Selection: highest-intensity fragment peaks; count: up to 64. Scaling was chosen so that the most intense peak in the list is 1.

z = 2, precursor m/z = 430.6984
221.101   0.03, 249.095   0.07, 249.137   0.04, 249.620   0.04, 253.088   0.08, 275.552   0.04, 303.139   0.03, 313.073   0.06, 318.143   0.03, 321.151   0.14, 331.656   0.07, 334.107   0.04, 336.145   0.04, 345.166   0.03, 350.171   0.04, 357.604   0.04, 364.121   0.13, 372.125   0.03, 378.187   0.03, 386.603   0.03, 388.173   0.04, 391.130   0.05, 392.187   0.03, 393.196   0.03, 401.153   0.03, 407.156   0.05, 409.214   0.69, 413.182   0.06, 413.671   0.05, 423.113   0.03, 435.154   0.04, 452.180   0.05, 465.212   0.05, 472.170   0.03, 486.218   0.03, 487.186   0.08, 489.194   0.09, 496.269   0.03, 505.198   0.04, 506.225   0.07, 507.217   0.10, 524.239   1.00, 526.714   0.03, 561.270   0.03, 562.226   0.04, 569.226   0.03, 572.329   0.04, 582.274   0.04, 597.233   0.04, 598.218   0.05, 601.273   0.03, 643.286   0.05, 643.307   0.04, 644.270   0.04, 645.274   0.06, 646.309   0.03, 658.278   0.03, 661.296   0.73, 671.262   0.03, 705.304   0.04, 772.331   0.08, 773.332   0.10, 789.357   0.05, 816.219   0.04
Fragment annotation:
321.151: y2-NH3
392.187: y3-NH3
409.214: y3
435.154: b4-NH3
507.217: y4-NH3
524.239: y4
643.286: y5-H2O
644.270: y5-NH3
661.296: y5
772.331: y6-NH3
789.357: y6
Top hit: AQHDAYR
Confidence in the match: good
Formula: C36H53N13O12
Calculated mass: 859.3937 Da
Precursor mass error: -13.3 ppm
Bond coverage: 4 of 6
Precursor neutral mass: 859.382 Da
Specificity: one end was not made by the enzyme
Order not fixed by the main ion series: A5-R7

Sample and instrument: The study asks how antifreeze protein III (AFP III) protects cynomolgus macaque sperm during cryopreservation. Sperm proteomes of three groups were compared: fresh sperm, sperm frozen-thawed without AFP III, and sperm frozen-thawed with 0.1 µg/ml AFP III. Washed sperm were sonicated in lysis buffer, and protein was quantified by BCA and digested with trypsin. Peptides were separated on a 25 cm C18 column with a nanoElute UHPLC and analysed label-free on a timsTOF Pro in PASEF mode. The digesting enzyme was trypsin. Mass spectrometer used: timsTOF Pro.